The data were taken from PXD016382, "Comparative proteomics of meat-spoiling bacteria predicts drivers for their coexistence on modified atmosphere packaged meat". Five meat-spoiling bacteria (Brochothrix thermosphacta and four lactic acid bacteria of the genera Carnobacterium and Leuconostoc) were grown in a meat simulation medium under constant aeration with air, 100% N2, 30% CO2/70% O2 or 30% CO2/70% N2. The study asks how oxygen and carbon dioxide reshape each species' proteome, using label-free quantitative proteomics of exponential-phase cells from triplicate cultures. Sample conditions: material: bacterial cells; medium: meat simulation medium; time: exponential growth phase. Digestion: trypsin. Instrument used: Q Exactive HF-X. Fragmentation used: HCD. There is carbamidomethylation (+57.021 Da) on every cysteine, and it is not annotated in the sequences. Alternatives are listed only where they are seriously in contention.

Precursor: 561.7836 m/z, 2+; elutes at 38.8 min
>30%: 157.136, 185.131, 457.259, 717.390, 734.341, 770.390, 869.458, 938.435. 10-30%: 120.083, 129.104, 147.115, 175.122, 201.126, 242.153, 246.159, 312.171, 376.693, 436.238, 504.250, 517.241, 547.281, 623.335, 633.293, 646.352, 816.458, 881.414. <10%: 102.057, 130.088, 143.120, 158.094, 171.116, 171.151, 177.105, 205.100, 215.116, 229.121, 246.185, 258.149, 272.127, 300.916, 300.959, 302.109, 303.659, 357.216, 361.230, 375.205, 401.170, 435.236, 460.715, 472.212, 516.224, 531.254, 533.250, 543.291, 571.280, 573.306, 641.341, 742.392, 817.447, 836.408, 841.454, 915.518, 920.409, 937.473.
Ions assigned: 157.14: a2, 938.44: y8, 734.34: y6, 185.13: b2, 120.08: imm. F, 242.15: b3, 633.29: y5, 504.25: y4, 881.41: y7, 175.12: y1, 246.16: y2, 177.11: internal GF-28, 102.06: imm. E, 171.12: internal LG, 143.12: internal LG-28, 460.72: y8-18^2, 158.09: y1-17, 205.10: internal GF, 375.21: y3
Assignment: ALGFTEEEAR (99%)
Modified residues: none
Formula: C48H75N13O18
Mass error: +15.4 ppm
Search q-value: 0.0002
Protein: Aspartate--tRNA ligase (aspS, A0A1D2K775)
Residues whose order the peaks leave open: A1-L2
Another precursor seems to contribute: RVSNPSEVVAVGDEVK [z=3] - 147.12: y1, 246.19: y2, 457.26: b4, 547.28: y5, 646.35: y6, 717.39: y7, 770.39: b7, 816.46: y8, 869.46: b8